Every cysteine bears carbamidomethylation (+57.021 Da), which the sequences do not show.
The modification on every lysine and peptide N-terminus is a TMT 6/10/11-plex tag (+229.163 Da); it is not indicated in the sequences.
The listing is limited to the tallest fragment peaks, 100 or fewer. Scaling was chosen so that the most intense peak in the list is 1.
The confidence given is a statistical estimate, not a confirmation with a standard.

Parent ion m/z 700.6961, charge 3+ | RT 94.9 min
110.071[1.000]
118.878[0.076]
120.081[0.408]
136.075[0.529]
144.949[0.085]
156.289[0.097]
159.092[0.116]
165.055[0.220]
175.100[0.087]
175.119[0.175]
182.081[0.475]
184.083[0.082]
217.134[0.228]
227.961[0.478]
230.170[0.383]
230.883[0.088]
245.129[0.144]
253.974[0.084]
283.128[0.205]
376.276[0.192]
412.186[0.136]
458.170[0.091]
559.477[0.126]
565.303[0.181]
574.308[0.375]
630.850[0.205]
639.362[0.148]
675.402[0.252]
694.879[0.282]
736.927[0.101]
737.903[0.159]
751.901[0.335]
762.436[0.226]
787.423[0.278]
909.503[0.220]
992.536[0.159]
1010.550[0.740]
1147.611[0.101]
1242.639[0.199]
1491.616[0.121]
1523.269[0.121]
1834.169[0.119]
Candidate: NIFASFTHLQNAPFTY
Reliability: confident, 99%
Molecular formula: C97[13C]4H143N22[15N]O26
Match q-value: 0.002
Peptide ends: one end was not made by the enzyme
What each peak is:
110.071  imm. H
1010.550  b7
136.075  imm. Y
182.081  y1
120.081  imm. F
230.170  intact tag
574.308  b8²⁺
751.901  b11²⁺
694.879  b10²⁺
787.423  b12²⁺
675.402  b4
217.134  int. PF-CO
762.436  b5
909.503  b6
283.128  y2
630.850  b9²⁺
565.303  b8-H2O²⁺
992.536  b7-H2O
245.129  int. PF
412.186  y3-H2O
1147.611  b8

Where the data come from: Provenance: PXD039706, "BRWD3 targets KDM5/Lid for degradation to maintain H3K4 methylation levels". Organism: Drosophila melanogaster. Sample details: material: embryos; time: 18-24 h after egg laying; extract: anti-HA immunoprecipitation; mixed conditions: BRWD3-HA IP and Oregon-R control IP, 3 replicates each. The protease used was trypsin. Run on Orbitrap Fusion, fragmented with HCD.